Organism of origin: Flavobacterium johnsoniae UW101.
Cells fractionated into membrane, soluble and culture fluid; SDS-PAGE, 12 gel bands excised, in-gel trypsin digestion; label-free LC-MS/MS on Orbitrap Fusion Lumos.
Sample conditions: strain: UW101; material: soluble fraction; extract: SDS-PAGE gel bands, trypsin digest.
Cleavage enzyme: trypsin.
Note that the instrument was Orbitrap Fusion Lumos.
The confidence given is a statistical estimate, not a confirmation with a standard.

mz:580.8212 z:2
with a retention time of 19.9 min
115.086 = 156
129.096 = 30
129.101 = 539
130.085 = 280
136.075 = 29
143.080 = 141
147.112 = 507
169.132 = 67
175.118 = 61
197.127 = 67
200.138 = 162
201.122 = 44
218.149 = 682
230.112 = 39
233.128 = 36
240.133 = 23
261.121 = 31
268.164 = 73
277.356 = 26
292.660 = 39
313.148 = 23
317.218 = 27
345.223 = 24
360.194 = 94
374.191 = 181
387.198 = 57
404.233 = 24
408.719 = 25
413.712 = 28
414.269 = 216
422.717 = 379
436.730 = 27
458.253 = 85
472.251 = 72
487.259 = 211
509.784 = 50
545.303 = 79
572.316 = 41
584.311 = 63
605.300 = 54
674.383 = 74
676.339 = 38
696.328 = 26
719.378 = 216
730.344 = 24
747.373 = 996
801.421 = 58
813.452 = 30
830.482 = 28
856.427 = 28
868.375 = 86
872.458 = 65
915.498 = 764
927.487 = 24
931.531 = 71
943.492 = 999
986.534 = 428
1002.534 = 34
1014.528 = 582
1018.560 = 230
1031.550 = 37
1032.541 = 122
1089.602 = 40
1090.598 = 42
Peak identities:
m/z 943.492: b9
m/z 747.373: b7
m/z 915.498: a9
m/z 218.149: y2
m/z 1014.528: b10
m/z 129.101: y1-H2O
m/z 147.112: y1
m/z 986.534: a10
m/z 422.717: b8 2+
m/z 130.085: y1-NH3
m/z 1018.560: y9
m/z 719.378: a7
m/z 414.269: y4
m/z 487.259: b5
m/z 374.191: b7 2+
m/z 200.138: y2-H2O
m/z 115.086: a2
m/z 143.080: b2
m/z 545.303: y10 2+
m/z 674.383: y6
m/z 268.164: int PVA
m/z 472.251: b9 2+
m/z 931.531: y8
m/z 197.127: int PV
m/z 169.132: int PV-CO
m/z 584.311: b6
m/z 509.784: y9 2+
m/z 201.122: y2-NH3
m/z 1090.598: y10 isotope
m/z 1089.602: y10
m/z 230.112: b3
m/z 292.660: b6 2+
m/z 233.128: int PY-CO
m/z 261.121: int PY
m/z 813.452: y7-NH3
m/z 136.075: Y immonium
m/z 413.712: b8-H2O 2+
m/z 830.482: y7
m/z 317.218: y3
m/z 730.344: b7-NH3
m/z 313.148: b4-H2O
Peptide call: AASTRPYPVAK
How sure: 99%
Could also be: none
Modified residues: none
Calculated monoisotopic mass: 1159.6350 Da
Precursor mass error: -6.1 ppm
Explained intensity: 89%
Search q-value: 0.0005
Source protein: RagB/SusD domain protein (Fjoh_3881, A5FD24)
Position in protein: 487-497
Organism: Flavobacterium johnsoniae
Observed mass: 1159.628 Da
Peptide ends: one end was not made by the enzyme
Order not shown by the fragments: none